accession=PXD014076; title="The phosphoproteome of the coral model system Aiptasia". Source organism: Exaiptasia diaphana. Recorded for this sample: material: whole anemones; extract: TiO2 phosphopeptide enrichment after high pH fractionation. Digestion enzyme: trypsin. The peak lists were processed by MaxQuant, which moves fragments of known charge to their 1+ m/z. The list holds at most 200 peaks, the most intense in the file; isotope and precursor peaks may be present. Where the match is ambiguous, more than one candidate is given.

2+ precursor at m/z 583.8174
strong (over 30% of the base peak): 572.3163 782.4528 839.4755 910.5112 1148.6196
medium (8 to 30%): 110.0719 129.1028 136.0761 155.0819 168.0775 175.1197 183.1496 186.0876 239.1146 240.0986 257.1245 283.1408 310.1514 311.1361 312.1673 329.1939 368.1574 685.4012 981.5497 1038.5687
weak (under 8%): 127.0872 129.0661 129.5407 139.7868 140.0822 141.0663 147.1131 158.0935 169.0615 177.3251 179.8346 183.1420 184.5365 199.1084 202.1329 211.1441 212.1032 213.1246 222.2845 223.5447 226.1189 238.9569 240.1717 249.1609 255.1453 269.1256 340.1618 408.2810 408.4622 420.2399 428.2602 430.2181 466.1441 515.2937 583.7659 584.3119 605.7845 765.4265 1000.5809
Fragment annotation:
y1 +R 175.1197
y3 +GP 329.1939
y4 +V 428.2602
y5 +S 515.2937
y6 +G 572.3163
y7 +I 685.4012
y8 +P 782.4528
y9 +G 839.4755
y9 2+ 420.2399
y10 +A 910.5112
y11 +A 981.5497
y12 +G 1038.5687
b2 +QG 186.0876
b3 +A 257.1245
y2-NH3 255.1453
y3-NH3 312.1673
y8-NH3 765.4265
b2-H2O 168.0775
b2-NH3 169.0615
b3-H2O 239.1146
b3-NH3 240.0986
b4-H2O 310.1514
b4-NH3 311.1361
b5-NH3 368.1574
a2 158.0935
GP-CO internal 127.0872
GA internal 129.0661
GP internal 155.0819
PI-CO internal 183.1496
PI internal 211.1441
AGP internal 226.1189
Assignment: QGAAGPIGSVGPR
Reliability: high
Molecular formula: C49H83N17O16
Protein match: Fibrillar collagen NC1 domain-containing protein (A0A913YIW6)
Residues: 417-429
Observed mass: 1165.620 Da